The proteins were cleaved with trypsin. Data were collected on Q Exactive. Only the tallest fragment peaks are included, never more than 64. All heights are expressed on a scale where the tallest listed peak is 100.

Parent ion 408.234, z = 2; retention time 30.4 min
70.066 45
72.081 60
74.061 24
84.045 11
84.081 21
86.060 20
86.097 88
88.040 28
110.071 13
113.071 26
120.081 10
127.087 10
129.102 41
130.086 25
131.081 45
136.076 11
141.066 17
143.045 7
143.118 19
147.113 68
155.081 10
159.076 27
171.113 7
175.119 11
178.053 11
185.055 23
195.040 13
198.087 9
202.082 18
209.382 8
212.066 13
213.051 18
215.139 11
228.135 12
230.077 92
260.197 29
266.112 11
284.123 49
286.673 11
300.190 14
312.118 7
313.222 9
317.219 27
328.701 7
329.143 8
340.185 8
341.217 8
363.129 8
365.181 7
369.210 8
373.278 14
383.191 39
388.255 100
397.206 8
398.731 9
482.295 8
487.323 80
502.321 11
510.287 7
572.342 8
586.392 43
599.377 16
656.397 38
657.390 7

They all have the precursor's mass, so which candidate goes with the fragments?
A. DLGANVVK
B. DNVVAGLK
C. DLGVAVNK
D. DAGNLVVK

B, peptide DNVVAGLK.

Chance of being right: 0.99
Fragment ions:
72.08 imm. V
84.08 imm. K-NH3
86.10 imm. L/I
88.04 a_1
129.10 y_1-H2O
130.09 y_1-NH3
143.12 internal-VA-CO
147.11 y_1
171.11 internal-VA
202.08 a_2
212.07 b_2-H2O
213.05 b_2-NH3
228.14 internal-VAG
230.08 b_2
260.20 y_2
300.19 y_3-NH3
312.12 b_3-NH3
317.22 y_3
329.14 b_3
341.22 internal-VAGL
388.26 y_4
487.32 y_5
586.39 y_6